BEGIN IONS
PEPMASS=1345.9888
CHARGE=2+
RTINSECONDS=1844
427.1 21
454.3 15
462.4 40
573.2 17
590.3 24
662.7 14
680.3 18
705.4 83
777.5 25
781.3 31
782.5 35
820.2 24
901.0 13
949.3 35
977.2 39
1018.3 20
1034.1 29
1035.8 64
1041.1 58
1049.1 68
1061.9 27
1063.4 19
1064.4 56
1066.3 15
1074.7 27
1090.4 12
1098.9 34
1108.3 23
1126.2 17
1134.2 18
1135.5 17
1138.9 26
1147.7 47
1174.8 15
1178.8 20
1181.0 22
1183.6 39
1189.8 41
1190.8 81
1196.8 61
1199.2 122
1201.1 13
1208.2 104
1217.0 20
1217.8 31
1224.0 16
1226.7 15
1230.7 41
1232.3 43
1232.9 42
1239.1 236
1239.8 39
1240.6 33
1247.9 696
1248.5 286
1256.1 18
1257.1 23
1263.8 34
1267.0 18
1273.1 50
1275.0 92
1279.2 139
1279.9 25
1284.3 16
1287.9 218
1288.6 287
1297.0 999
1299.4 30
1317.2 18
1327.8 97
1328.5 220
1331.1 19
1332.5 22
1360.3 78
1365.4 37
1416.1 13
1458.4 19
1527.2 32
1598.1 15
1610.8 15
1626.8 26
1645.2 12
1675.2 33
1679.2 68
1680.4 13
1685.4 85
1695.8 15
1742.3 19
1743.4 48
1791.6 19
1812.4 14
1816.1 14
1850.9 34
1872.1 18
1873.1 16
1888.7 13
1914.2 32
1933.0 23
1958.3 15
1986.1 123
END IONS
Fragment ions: 590.3 [y5], 705.4 [y6 +D], 820.2 [y7 +D], 949.3 [y8 +E], 1064.4 [y9 +D], 1360.3 [y11 +S[Phospho]E], 1743.4 [y14 +TS[Phospho]D], 1196.8 [y20^2], 1232.3 [y21^2 +A], 427.1 [b4], 781.3 [b8], 1208.2 [b21^2], 1812.4 [y15-H3PO4], 1183.6 [y21-H3PO4^2], 1888.7 [b17-H3PO4], 1297.0 [precursor-H3PO4^2]
Peptide: NLAKPGVTS[Phospho]TS[Phospho]DS[Phospho]EDEDDQEGEK 0.60; alternatively NLAKPGVTS[Phospho]T[Phospho]SDS[Phospho]EDEDDQEGEK 0.20; alternatively other 0.20
These differ only in where the modification sits.
Protein match: PC4 and SFRS1-interacting protein (Psip1, Q99JF8)
Position in protein: 262-284

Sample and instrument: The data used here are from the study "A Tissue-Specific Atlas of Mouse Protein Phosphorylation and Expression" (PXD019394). The biological material was derived from Mus musculus. The sample: run type: fraction series; material: testis; extract: phosphopeptides, SCX-IMAC enrichment; fraction: 12. The digestion used trypsin. Instrument = LTQ Orbitrap; fragmentation = CID. Expect fragment mass errors of up to 0.5 m/z.